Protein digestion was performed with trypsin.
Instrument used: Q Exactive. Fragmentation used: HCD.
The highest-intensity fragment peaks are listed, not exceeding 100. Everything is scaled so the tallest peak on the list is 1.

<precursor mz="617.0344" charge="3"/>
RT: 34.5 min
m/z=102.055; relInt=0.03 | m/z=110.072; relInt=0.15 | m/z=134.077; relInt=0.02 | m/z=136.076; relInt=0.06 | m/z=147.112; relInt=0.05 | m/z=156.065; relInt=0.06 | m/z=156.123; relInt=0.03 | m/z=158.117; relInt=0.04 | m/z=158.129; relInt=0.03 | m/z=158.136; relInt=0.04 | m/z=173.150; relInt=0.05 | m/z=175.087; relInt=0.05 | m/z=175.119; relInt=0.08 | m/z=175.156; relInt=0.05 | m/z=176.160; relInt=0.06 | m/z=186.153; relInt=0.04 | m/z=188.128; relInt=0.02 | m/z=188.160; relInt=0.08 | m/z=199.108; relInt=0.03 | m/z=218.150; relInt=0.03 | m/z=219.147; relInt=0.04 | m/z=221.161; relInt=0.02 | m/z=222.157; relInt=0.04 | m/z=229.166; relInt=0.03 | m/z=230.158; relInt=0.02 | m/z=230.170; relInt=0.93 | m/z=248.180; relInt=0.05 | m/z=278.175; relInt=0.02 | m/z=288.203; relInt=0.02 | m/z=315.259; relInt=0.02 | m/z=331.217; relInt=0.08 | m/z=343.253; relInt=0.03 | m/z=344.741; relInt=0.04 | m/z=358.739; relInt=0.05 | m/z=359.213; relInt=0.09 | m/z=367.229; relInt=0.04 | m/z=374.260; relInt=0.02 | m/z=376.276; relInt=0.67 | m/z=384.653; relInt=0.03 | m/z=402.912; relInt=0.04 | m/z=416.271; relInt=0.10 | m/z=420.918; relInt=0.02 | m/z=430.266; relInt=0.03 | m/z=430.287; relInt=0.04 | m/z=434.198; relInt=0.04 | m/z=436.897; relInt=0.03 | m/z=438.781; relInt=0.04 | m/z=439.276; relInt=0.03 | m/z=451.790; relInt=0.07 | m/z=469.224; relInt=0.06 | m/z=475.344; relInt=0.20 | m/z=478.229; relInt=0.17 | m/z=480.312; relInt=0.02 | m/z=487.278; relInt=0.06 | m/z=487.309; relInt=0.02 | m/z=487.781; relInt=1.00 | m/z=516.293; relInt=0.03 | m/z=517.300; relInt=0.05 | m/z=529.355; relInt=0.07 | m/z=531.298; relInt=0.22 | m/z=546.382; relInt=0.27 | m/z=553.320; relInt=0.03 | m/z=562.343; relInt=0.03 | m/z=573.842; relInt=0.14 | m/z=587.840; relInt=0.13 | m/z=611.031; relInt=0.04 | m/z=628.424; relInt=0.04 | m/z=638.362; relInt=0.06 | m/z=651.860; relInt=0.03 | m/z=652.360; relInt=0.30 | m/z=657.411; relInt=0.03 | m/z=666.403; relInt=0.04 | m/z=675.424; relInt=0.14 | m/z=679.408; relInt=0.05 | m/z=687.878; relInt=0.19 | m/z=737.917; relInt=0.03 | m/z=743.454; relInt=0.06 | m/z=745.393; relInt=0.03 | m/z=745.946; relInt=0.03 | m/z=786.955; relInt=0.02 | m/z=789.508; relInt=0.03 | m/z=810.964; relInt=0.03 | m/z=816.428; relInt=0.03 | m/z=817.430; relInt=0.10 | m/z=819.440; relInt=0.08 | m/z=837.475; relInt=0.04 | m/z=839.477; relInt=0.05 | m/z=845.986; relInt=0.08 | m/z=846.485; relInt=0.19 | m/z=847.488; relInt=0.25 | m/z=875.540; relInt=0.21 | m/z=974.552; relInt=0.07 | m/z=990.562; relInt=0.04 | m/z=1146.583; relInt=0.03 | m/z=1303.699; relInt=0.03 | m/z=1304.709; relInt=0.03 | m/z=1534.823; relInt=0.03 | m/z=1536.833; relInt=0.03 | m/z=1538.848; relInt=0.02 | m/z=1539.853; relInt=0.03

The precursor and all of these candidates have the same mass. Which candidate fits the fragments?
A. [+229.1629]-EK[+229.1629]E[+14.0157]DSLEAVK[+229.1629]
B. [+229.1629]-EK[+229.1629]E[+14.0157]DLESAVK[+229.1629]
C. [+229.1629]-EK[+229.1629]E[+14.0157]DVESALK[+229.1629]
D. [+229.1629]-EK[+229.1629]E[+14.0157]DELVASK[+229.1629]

A, which is [+229.1629]-EK[+229.1629]E[+14.0157]DSLEAVK[+229.1629]. Ion matches (b and y): 16 for A, 14 for B, 9 for C and 9 for D.

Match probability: 90%
Fragment matches: 102.055: immonium E; 230.170: tag ion; 331.217: a1; 358.739: b2++; 359.213: b1; 376.276: y1; 430.266: b3++; 475.344: y2; 487.278: y7-NH3++; 487.781: b4++; 529.355: y3-NH3; 531.298: b5++; 546.382: y3; 587.840: b6++; 611.031: p-H2O+++; 652.360: b7++; 657.411: y4-H2O; 675.424: y4; 687.878: b8++; 745.946: y9++; 875.540: y6; 974.552: b4; 990.562: y7